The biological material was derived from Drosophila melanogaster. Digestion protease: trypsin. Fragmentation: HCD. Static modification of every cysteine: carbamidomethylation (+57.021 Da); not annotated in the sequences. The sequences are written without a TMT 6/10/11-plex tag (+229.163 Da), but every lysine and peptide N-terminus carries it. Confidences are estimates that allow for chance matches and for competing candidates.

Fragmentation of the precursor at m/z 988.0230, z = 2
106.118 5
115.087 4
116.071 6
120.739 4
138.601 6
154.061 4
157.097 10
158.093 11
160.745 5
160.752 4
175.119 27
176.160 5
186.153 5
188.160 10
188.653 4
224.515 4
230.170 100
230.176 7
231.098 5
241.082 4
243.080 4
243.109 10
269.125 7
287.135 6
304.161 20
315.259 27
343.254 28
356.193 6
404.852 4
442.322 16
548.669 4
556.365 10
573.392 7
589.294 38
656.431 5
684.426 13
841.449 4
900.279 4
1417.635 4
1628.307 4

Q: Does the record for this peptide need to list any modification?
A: Modifications to report: none.

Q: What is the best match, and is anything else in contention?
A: IVNQLLTEMDGVEER
Confidence: near certain

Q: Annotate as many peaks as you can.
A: y_1 +R 175.12 | y_2 +E 304.16 | y_5 +GVE 589.29 | b_1 +I 343.25 | b_2 +V 442.32 | b_3 +N 556.37 | b_4 +Q 684.43 | y_1-NH3 158.09 | y_2-NH3 287.14 | a_1 315.26 | a_4 656.43 | internal GV 157.10 | internal TE 231.10 | internal NQ 243.11 | internal NQL 356.19 | tag ion 230.17

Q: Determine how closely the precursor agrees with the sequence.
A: Calculated m/z: 988.0220; error: +1.0 ppm.

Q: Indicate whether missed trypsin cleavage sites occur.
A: Zero missed sites.

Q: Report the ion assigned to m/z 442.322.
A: mz=442.322; ion=b_2; description=the first 2 residues (IV), charge 1+